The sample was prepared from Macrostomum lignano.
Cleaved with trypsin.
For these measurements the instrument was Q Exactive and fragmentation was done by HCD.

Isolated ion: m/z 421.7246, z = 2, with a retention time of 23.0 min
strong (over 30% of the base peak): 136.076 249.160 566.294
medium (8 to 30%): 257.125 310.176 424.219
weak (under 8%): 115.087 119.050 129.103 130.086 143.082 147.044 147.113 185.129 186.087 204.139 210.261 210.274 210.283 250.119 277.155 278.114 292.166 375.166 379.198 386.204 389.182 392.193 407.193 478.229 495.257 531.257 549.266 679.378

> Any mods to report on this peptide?
No reportable modification.

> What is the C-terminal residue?
Lysine (K).

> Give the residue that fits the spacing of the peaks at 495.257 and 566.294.
A gap of 71.037 fits alanine (A), residue mass 71.037.

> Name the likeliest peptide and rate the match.
1) YIAANYK (prob. 99%)

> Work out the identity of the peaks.
ion	m/z
internal AA-CO	115.087
y1-H2O	129.103
y1-NH3	130.086
imm. Y	136.076
internal AA	143.082
y1	147.113
internal IA	185.129
internal AN	186.087
a2	249.160
internal NY-CO	250.119
internal AAN	257.125
b2	277.155
internal NY	278.114
y2-H2O	292.166
y2	310.176
y3-NH3	407.193
y3	424.219
y4-NH3	478.229
y4	495.257
y5-NH3	549.266
y5	566.294
y6	679.378

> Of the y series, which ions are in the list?
y1, y2, y3, y4, y5 and y6.

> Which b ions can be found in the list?
b2.

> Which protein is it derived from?
H15 domain-containing protein (BOX15_Mlig032874g1, A0A267F8I0), residues 76 to 82; the same sequence is also encoded elsewhere (other genes: 2).